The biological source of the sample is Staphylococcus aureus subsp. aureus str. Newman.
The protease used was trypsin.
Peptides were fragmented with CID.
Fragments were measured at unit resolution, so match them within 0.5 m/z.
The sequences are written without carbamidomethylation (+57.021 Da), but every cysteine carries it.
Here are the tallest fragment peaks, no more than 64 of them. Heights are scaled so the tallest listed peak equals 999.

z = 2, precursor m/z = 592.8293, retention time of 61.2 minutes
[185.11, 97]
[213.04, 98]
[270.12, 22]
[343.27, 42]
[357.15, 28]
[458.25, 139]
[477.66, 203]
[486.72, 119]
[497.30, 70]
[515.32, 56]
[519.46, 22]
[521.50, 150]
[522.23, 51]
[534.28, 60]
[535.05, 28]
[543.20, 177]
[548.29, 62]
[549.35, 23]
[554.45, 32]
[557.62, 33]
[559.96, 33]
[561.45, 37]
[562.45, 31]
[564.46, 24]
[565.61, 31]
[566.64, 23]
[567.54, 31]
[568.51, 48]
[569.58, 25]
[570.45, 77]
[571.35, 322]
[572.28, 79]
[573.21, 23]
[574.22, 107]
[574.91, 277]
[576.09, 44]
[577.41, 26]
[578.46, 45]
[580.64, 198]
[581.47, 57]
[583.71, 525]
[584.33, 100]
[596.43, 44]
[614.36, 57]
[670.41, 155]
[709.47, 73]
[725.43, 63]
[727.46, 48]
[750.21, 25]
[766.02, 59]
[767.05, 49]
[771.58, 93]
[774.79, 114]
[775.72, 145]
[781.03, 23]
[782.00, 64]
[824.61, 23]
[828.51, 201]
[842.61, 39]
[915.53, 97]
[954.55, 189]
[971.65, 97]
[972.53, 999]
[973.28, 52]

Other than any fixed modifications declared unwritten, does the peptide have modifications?
Yes, it carries a heavy SILAC label on R12.

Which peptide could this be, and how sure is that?
VIGSGTVLDSAR(+10), probability 0.99

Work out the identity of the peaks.
mz,ion
185.11,y1
213.04,b2
270.12,b3
343.27,y3
357.15,b4
458.25,y4
486.72,y10(2+)
497.30,b6-18
515.32,b6
543.20,y11(2+)
571.35,y5
572.28,y5 M+1
583.71,precursor-18(2+)
596.43,b7-18
614.36,b7
670.41,y6
709.47,b8-18
727.46,b8
771.58,y7
828.51,y8
842.61,b9
915.53,y9
954.55,y10-18
972.53,y10

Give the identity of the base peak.
m/z 972.53 is identified as y10, representing the last 10 residues (GSGTVLDSAR), charge 1+.

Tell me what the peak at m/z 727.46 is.
You are looking at b8 at m/z 727.46, which corresponds to the first 8 residues (VIGSGTVL), charge 1+.